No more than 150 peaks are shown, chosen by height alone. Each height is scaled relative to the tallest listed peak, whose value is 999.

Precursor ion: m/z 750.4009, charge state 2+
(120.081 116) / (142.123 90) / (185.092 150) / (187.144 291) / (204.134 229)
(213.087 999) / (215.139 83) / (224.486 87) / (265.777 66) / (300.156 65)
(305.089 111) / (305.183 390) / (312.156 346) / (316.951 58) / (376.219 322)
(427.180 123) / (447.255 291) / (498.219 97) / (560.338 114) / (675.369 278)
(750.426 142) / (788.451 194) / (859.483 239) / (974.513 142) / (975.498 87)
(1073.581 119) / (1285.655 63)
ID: no peptide assigned
Measured neutral mass: 1498.787 Da

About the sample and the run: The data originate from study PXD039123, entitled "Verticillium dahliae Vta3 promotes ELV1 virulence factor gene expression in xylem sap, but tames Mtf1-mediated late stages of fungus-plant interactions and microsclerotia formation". organism=Verticillium dahliae JR2. The digest was prepared with trypsin. Instrument | Q Exactive HF. Fragment m/z values are singly charged equivalents where a charge could be assigned, and as recorded otherwise.